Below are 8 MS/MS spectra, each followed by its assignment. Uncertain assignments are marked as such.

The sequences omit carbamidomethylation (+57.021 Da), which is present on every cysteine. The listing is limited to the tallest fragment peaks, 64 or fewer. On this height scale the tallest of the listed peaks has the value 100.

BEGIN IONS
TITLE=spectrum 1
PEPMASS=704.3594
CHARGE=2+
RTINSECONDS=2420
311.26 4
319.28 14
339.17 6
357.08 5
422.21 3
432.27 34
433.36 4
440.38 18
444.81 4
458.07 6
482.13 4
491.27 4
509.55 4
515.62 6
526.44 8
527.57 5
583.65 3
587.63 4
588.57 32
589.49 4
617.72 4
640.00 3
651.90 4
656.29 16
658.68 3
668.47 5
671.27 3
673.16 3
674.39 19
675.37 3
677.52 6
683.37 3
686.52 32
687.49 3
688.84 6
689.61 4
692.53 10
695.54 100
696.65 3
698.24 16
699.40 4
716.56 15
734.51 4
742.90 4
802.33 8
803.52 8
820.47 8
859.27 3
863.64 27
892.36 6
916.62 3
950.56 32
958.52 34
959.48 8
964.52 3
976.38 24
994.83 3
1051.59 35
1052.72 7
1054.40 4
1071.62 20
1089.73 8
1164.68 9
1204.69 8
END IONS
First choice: ENITSFQGVLDGK
How sure: 99%
Other candidates: none
Mods: none
Monoisotopic mass: 1406.7042 Da
Intensity explained: 72%
Annotated peaks: 319.28 -> y3 | 339.17 -> b3-H2O | 432.27 -> y4 | 433.36 -> y4 13C | 440.38 -> b4-H2O | 526.44 -> y10++ | 588.57 -> y6 | 589.49 -> y6 13C | 640.00 -> y12++ | 674.39 -> b6-H2O | 692.53 -> b6 | 695.54 -> prec-H2O++ | 716.56 -> y7 | 802.33 -> b7-H2O | 803.52 -> b7-NH3 | 820.47 -> b7 | 863.64 -> y8 | 950.56 -> y9 | 958.52 -> b9-H2O | 959.48 -> b9-H2O 13C | 976.38 -> b9 | 1051.59 -> y10 | 1052.72 -> y10 13C | 1071.62 -> b10-H2O | 1089.73 -> b10 | 1164.68 -> y11 | 1204.69 -> b11

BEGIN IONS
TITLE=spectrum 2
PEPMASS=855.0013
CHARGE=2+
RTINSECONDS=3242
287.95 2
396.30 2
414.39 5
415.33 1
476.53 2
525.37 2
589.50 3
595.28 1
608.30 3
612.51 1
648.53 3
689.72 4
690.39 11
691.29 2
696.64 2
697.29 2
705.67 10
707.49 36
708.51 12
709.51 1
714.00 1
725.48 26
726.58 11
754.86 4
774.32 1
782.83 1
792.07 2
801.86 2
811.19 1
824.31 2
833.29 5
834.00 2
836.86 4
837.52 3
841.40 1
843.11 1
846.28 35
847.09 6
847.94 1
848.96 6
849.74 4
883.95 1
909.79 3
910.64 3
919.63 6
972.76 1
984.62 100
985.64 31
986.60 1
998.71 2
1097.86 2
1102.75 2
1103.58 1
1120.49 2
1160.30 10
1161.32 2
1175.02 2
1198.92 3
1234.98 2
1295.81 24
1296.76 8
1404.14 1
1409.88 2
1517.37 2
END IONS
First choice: VTVNPTIPANLLTSIR
How sure: 99%
Other candidates: none
Mods: none
Monoisotopic mass: 1707.9883 Da
Intensity explained: 70%
Annotated peaks: 414.39 -> b4 | 415.33 -> b4 13C | 476.53 -> y4 | 589.50 -> y5 | 648.53 -> y12++ | 696.64 -> y13-H2O++ | 705.67 -> y13++ | 707.49 -> b7-H2O | 725.48 -> b7 | 726.58 -> b7 13C | 846.28 -> prec-H2O++ | 984.62 -> y9 | 985.64 -> y9 13C | 1097.86 -> y10 | 1102.75 -> b11-H2O | 1103.58 -> b11-H2O 13C | 1198.92 -> y11 | 1295.81 -> y12 | 1296.76 -> y12 13C

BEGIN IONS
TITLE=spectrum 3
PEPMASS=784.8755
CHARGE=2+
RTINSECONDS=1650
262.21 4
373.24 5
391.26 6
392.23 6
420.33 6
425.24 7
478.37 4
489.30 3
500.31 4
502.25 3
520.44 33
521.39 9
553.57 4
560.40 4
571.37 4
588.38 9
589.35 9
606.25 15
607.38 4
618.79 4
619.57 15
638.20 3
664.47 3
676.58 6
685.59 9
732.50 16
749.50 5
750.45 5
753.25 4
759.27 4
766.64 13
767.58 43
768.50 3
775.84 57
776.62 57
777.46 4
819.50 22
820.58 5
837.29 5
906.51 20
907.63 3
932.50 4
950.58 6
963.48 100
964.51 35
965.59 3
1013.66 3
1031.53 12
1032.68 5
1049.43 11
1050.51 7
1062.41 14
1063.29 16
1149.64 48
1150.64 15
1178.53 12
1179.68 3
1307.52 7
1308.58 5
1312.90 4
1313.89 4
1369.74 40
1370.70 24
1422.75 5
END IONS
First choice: AQGYSVGSSLVEEDK
How sure: 99%
Other candidates: none
Mods: none
Monoisotopic mass: 1567.7366 Da
Intensity explained: 74%
Annotated peaks: 262.21 -> y2 | 373.24 -> y3-H2O | 391.26 -> y3 | 392.23 -> a4 | 420.33 -> b4 | 489.30 -> b5-H2O | 502.25 -> y4-H2O | 520.44 -> y4 | 521.39 -> y4 13C | 588.38 -> b6-H2O | 606.25 -> b6 | 607.38 -> b6 13C | 619.57 -> y5 | 685.59 -> y13++ | 732.50 -> y6 | 749.50 -> y14++ | 750.45 -> b8 | 775.84 -> prec-H2O++ | 819.50 -> y7 | 820.58 -> y7 13C | 837.29 -> b9 | 906.51 -> y8 | 907.63 -> y8 13C | 932.50 -> b10-H2O | 950.58 -> b10 | 963.48 -> y9 | 964.51 -> y9 13C | 1031.53 -> b11-H2O | 1049.43 -> b11 | 1050.51 -> b11 13C | 1062.41 -> y10 | 1149.64 -> y11 | 1150.64 -> y11 13C | 1178.53 -> b12 | 1179.68 -> b12 13C | 1307.52 -> b13 | 1308.58 -> b13 13C | 1369.74 -> y13 | 1370.70 -> y13 13C | 1422.75 -> b14

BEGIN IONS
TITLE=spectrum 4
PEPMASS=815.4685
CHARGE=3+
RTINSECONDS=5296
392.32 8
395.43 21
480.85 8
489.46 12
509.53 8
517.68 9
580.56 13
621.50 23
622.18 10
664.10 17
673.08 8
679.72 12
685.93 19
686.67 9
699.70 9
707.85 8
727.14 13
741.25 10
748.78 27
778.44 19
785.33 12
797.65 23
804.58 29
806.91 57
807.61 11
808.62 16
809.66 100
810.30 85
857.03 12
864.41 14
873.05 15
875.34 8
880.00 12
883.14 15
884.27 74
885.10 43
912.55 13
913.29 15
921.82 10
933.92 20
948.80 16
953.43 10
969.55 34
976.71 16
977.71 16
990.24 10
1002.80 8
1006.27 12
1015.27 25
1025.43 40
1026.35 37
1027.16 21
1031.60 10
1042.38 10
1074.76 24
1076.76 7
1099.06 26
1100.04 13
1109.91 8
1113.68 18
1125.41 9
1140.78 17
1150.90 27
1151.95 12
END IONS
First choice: TGNNAYLNLIPLLVGNVGLIFTK
How sure: 60%
Other candidates: none
Annotated peaks: 395.43 -> y3 | 621.50 -> y5 or b6 | 699.70 -> b13++ | 809.66 -> prec-H2O+++ | 884.27 -> b17++ | 912.55 -> b18++ or y17++ | 948.80 -> y9 | 1025.43 -> b20++ | 1074.76 -> b10

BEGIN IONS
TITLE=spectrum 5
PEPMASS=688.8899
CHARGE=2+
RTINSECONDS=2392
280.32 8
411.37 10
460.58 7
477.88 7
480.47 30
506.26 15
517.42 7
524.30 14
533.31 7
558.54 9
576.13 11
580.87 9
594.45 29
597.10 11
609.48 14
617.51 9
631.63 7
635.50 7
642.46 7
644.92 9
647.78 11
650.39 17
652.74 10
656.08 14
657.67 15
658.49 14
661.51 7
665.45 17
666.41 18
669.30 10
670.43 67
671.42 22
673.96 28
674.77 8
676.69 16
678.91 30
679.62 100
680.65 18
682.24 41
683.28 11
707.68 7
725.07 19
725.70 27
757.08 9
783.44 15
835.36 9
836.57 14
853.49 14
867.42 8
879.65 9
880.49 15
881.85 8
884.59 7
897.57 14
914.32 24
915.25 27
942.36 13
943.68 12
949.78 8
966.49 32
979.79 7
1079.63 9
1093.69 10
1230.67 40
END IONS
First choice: SPLLLQMNPVHK
How sure: 99%
Other candidates: none
Mods: none
Monoisotopic mass: 1375.7646 Da
Intensity explained: 35%
Annotated peaks: 411.37 -> b4 | 480.47 -> y4 | 506.26 -> b5-H2O | 524.30 -> b5 | 594.45 -> y5 | 597.10 -> y10++ | 635.50 -> b6-NH3 | 679.62 -> prec-H2O++ | 783.44 -> b7 | 853.49 -> y7 | 880.49 -> b8-NH3 | 897.57 -> b8 | 966.49 -> y8 | 1079.63 -> y9 | 1093.69 -> b10 | 1230.67 -> b11

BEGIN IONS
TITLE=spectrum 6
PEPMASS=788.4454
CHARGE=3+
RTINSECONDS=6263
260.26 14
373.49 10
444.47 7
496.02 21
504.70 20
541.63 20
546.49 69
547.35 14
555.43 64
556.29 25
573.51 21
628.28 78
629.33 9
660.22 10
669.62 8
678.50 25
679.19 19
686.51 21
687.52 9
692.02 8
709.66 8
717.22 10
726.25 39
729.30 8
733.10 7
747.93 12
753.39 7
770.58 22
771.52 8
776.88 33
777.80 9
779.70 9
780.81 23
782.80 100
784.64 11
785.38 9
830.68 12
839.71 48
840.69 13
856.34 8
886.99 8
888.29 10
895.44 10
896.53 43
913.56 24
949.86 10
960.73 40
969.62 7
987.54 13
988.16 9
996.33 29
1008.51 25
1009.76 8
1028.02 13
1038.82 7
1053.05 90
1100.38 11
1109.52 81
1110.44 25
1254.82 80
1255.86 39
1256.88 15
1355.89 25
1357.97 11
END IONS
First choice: HIGMIAGGTGITPMLQVIEAILK
How sure: 99%
Other candidates: none
Mods: none
Monoisotopic mass: 2362.3116 Da
Intensity explained: 70%
Annotated peaks: 260.26 -> y2 | 373.49 -> y3 | 444.47 -> y4 | 496.02 -> b11-H2O++ | 504.70 -> b11++ | 546.49 -> b12-H2O++ | 555.43 -> b12++ | 573.51 -> y5 | 628.28 -> y11++ | 678.50 -> y12++ | 686.51 -> y6 | 687.52 -> y6 13C | 717.22 -> b15-H2O++ | 726.25 -> b15++ | 782.80 -> prec-H2O+++ | 785.38 -> y7 | 830.68 -> b17-H2O++ | 839.71 -> b17++ | 886.99 -> b18-H2O++ | 895.44 -> b10 | 913.56 -> y8 | 960.73 -> b19++ | 996.33 -> b20++ | 1008.51 -> b11 | 1009.76 -> y9-NH3 | 1053.05 -> b21++ | 1100.38 -> b22-H2O++ | 1109.52 -> b12 or b22++ | 1254.82 -> y11 | 1255.86 -> y11 13C | 1355.89 -> y12

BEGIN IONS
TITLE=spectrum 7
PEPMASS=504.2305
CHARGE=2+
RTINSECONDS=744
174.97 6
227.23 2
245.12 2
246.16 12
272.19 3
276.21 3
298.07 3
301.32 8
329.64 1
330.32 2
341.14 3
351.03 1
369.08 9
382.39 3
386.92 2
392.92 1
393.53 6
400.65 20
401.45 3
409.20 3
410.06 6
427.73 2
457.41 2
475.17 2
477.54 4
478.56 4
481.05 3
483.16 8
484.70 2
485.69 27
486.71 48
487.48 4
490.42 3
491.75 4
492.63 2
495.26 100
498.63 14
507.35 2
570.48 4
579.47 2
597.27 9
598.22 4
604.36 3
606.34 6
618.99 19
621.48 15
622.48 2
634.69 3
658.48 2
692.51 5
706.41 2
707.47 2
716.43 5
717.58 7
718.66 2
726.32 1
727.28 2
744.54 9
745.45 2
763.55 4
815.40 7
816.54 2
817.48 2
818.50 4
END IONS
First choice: EDAANNFAR
How sure: 98%
Other candidates: none
Mods: none
Monoisotopic mass: 1006.4468 Da
Intensity explained: 41%
Annotated peaks: 227.23 -> b2-H2O | 246.16 -> y2 | 369.08 -> b4-H2O | 393.53 -> y3 | 490.42 -> y4-NH3 | 495.26 -> prec-H2O++ | 597.27 -> b6-H2O | 604.36 -> y5-NH3 | 621.48 -> y5 | 622.48 -> y5 13C | 692.51 -> y6 | 744.54 -> b7-H2O | 763.55 -> y7 | 815.40 -> b8-H2O

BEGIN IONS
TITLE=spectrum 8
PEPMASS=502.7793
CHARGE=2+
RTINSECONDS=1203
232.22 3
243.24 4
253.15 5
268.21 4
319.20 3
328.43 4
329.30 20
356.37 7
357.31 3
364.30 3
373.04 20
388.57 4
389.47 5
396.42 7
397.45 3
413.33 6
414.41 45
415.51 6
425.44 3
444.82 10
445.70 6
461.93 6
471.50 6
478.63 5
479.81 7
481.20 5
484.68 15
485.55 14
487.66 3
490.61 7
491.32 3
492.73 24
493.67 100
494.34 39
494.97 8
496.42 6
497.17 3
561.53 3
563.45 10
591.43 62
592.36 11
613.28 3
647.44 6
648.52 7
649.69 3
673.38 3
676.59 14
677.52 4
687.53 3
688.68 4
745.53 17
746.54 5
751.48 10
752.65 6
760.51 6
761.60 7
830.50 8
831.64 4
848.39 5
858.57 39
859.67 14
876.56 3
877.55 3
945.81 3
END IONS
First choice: RGDYVPGLK
How sure: 85%
Other candidates: none
Mods: none
Monoisotopic mass: 1003.5451 Da
Intensity explained: 53%
Annotated peaks: 329.30 -> b3 | 414.41 -> y4 | 415.51 -> y4 13C | 493.67 -> prec-H2O++ | 496.42 -> y5-NH3 | 563.45 -> a5 | 591.43 -> b5 | 592.36 -> b5 13C | 676.59 -> y6 | 677.52 -> y6 13C | 745.53 -> b7 | 746.54 -> b7 13C | 830.50 -> y8-H2O or a8 | 858.57 -> b8 | 859.67 -> b8 13C

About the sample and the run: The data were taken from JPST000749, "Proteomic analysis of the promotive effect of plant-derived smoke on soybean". The study uses proteomics to examine how plant-derived smoke promotes the growth of soybean. Digest: trypsin. The instrument used was LTQ Orbitrap. The fragment scans are low resolution (about ±0.5 m/z).